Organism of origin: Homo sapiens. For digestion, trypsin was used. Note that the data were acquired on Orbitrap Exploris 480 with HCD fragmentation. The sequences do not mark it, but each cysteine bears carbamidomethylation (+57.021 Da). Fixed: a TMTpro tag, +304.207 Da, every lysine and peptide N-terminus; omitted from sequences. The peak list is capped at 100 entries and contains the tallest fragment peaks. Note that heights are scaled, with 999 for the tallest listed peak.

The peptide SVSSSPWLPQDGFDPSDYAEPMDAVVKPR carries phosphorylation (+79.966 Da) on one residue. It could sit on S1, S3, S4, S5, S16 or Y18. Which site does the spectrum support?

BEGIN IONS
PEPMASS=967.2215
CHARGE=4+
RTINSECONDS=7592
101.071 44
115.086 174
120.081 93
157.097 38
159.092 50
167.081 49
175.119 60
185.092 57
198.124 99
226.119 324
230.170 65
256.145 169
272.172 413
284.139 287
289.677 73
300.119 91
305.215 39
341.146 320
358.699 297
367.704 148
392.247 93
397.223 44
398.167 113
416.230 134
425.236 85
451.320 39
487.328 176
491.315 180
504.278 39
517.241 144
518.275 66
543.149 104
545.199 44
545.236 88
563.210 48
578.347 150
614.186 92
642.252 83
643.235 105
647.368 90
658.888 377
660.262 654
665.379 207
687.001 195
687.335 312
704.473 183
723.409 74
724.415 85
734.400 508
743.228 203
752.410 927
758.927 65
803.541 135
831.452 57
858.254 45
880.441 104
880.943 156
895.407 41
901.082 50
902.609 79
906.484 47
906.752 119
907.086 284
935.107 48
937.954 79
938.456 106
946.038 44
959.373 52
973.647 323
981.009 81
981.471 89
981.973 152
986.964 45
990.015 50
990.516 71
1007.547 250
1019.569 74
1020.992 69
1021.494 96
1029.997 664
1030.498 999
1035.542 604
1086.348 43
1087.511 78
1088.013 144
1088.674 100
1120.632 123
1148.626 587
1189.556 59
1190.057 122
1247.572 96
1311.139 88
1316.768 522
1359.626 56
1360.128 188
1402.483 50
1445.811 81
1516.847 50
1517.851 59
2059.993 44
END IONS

It is on Y18, making the peptide SVSSSPWLPQDGFDPSDY(ph)AEPMDAVVKPR. Evidence: y12²⁺ at 880.441 and y13²⁺ at 937.954. Fits Y18. Does not fit S16. b5 at 752.410, y15²⁺ at 1029.997 and b7 at 1035.542 will fit Y18 but will not fit S5. Looking at b5 at 752.410, y15²⁺ at 1029.997 and b7 at 1035.542, the match is with Y18, not with S4.

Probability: 0.99
Ions assigned: y1 175.119; y2 272.172; y3 704.473; y4 803.541; y5 902.609; y6 973.647; y6²⁺ 487.328; y7 1088.674; y9 1316.768; y9²⁺ 658.888; y10 1445.811; y10²⁺ 723.409; y11 1516.847; y11²⁺ 758.927; y12²⁺ 880.441; y13²⁺ 937.954; y14²⁺ 981.471; y15²⁺ 1029.997; y15³⁺ 687.001; y16²⁺ 1087.511; y18²⁺ 1189.556; y21²⁺ 1359.626; y21³⁺ 906.752; b1 392.247; b2 491.315; b3 578.347; b4 665.379; b5 752.410; b7 1035.542; b8 1148.626; y15-H2O²⁺ 1020.992; y15-NH3²⁺ 1021.494; b4-H2O 647.368; b5-H2O 734.400; b6-H2O 831.452; a5 724.415; a7 1007.547; a8 1120.632; int. SP-CO 157.097; int. SP-H2O 167.081; int. SP 185.092; int. PQ-CO 198.124; int. PQ 226.119; int. PW-CO 256.145; int. PW 284.139; int. DPS 300.119; int. PQD 341.146; int. PWL 397.223; int. PQDG 398.167; int. PSDY(ph) 543.149; int. PQDGF 545.236; int. PSDY(ph)A 614.186; int. PQDGFD 660.262; int. PSDY(ph)AE 743.228; immonium Q 101.071; immonium F 120.081; immonium W 159.092; cleaved tag 305.215; y15³⁺ 13C 687.335; y12²⁺ 13C 880.943; y21³⁺ 13C 907.086; y13²⁺ 13C 938.456; y14²⁺ 13C 981.973; y15²⁺ 13C 1030.498; y16²⁺ 13C 1088.013; y18²⁺ 13C 1190.057; y11 13C 1517.851